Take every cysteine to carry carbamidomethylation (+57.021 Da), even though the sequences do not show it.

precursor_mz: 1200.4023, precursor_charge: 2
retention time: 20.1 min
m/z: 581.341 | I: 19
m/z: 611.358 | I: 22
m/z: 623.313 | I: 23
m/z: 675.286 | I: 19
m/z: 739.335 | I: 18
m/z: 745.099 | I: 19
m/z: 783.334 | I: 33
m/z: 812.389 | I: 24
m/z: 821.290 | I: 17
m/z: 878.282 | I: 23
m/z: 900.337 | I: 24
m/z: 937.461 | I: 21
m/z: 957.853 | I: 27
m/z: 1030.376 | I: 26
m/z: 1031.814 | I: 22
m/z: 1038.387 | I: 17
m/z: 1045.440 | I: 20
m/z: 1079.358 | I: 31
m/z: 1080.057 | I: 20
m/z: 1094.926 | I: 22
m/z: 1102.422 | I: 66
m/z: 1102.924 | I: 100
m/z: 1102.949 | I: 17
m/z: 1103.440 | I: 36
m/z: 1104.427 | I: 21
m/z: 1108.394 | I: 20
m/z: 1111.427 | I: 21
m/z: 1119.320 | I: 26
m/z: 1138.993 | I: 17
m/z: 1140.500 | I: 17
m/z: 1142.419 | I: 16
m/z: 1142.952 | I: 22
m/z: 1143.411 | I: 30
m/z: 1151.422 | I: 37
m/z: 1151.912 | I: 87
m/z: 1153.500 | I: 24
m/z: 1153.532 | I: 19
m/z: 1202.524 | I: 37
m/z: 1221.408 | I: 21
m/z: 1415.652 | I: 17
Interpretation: KKGS(+79.97)LDS(+79.97)DNDDS(+79.97)DCPYSEK [uncertain]
Measured neutral mass: 2398.790 Da
What each peak is:
m/z: 581.341 | I: 19 ?
m/z: 611.358 | I: 22 b6-H3PO4
m/z: 623.313 | I: 23 y5
m/z: 675.286 | I: 19 ?
m/z: 739.335 | I: 18 ?
m/z: 745.099 | I: 19 ?
m/z: 783.334 | I: 33 y6
m/z: 812.389 | I: 24 ?
m/z: 821.290 | I: 17 ?
m/z: 878.282 | I: 23 ?
m/z: 900.337 | I: 24 ?
m/z: 937.461 | I: 21 ?
m/z: 957.853 | I: 27 ?
m/z: 1030.376 | I: 26 ?
m/z: 1031.814 | I: 22 ?
m/z: 1038.387 | I: 17 ?
m/z: 1045.440 | I: 20 ?
m/z: 1079.358 | I: 31 ?
m/z: 1080.057 | I: 20 ?
m/z: 1094.926 | I: 22 ?
m/z: 1102.422 | I: 66 ?
m/z: 1102.924 | I: 100 ?
m/z: 1102.949 | I: 17 ?
m/z: 1103.440 | I: 36 ?
m/z: 1104.427 | I: 21 ?
m/z: 1108.394 | I: 20 ?
m/z: 1111.427 | I: 21 ?
m/z: 1119.320 | I: 26 ?
m/z: 1138.993 | I: 17 ?
m/z: 1140.500 | I: 17 ?
m/z: 1142.419 | I: 16 ?
m/z: 1142.952 | I: 22 ?
m/z: 1143.411 | I: 30 ?
m/z: 1151.422 | I: 37 parent-H3PO4^2+
m/z: 1151.912 | I: 87 ?
m/z: 1153.500 | I: 24 ?
m/z: 1153.532 | I: 19 ?
m/z: 1202.524 | I: 37 ?
m/z: 1221.408 | I: 21 ?
m/z: 1415.652 | I: 17 ?

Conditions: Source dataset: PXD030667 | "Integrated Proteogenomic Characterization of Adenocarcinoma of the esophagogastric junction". Biological source: Homo sapiens. Enzymatic digestion was performed using trypsin. Acquired on autoflex.